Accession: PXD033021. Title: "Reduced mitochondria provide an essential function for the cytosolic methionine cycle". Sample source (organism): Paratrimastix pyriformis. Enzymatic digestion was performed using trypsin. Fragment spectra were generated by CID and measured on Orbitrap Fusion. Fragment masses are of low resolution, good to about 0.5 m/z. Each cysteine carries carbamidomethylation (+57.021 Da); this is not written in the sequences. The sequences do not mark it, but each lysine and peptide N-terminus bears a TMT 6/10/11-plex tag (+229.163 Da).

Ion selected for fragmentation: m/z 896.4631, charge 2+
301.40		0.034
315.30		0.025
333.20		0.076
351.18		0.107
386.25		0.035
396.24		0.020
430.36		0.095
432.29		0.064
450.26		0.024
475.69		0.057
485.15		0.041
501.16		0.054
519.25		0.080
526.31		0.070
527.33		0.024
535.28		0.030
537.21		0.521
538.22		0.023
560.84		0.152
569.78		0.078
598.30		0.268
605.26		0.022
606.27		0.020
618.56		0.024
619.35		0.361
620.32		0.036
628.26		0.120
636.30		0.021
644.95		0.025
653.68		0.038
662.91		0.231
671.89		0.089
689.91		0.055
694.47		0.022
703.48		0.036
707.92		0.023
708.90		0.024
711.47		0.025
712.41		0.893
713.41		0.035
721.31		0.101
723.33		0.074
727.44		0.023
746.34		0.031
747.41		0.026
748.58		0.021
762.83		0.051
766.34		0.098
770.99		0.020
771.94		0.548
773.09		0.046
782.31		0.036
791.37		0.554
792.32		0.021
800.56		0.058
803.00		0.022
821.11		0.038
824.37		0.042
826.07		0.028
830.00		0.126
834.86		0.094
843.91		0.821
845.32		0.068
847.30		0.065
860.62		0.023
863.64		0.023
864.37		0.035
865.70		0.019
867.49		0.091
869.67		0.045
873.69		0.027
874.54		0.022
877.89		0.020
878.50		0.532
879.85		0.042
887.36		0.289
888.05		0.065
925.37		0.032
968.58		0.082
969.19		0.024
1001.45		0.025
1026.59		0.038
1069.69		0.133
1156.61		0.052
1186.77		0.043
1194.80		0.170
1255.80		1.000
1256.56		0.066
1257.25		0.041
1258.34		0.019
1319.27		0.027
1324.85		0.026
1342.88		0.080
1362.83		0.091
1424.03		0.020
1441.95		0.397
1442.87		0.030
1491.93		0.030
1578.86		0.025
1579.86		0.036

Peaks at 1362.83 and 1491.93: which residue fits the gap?
With a residue mass of 129.04, glutamate (E) matches the gap of 129.10.

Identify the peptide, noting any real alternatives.
AEPAPATTTSVSVTGSS (99%)

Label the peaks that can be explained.
351.18 y4+
450.26 y5+
537.21 y6+
636.30 y7+
723.33 y8+
824.37 y9+
1026.59 y11+
1194.80 y13+
1362.83 y15+
1491.93 y16+
301.40 b1+
430.36 b2+
598.30 b4+
766.34 b6+
867.49 b7+
968.58 b8+
1069.69 b9+
1156.61 b10+
1255.80 b11+
1342.88 b12+
1441.95 b13+
333.20 y4-H2O+
432.29 y5-H2O+
519.25 y6-H2O+
1324.85 b12-H2O+
887.36 prec-H2O++
538.22 y6+ isotope
1442.87 b13+ isotope

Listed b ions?
b1, b2, b4, b6, b7, b8, b9, b10, b11, b12 and b13.

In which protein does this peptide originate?
Proteasome subunit beta (PAPYR_3641, A0ABQ8URA7), residues 263 to 279.

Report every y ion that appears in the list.
y4, y5, y6, y7, y8, y9, y11, y13, y15 and y16.